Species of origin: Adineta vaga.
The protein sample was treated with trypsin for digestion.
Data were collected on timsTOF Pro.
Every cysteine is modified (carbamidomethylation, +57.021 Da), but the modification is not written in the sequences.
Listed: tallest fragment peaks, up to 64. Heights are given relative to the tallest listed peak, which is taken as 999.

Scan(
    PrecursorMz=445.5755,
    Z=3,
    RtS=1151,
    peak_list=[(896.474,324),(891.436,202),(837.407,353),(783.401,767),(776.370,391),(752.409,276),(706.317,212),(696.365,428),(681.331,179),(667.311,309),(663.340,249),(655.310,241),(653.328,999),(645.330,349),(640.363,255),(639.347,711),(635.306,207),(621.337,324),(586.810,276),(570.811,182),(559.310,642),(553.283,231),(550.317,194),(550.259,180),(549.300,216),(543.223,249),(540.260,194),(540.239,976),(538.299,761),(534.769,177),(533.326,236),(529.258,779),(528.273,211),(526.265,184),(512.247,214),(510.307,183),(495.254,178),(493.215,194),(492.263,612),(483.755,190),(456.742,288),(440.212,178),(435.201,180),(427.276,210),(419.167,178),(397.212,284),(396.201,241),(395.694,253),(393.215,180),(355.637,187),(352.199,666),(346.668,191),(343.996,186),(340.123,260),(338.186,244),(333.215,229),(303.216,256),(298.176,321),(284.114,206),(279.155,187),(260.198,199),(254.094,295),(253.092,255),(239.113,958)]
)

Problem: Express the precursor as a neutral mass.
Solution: From (m/z − 1.00728) × 3 we get 1333.705 Da.

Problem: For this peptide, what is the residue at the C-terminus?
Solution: It is lysine (K).

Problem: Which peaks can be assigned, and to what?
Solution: 260.198 -> y2 | 559.310 -> y5 | 696.365 -> y6 | 783.401 -> y7 | 492.263 -> y9²⁺ | 239.113 -> b2 | 352.199 -> b3 | 639.347 -> b6 | 891.436 -> b8 | 483.755 -> y9-NH3²⁺ | 621.337 -> b6-H2O | 529.258 -> b10-H2O²⁺ | 298.176 -> internal-PSL | 338.186 -> internal-HLS

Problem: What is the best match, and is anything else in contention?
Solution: THLSLSHDPSLK
Assignment confidence: firm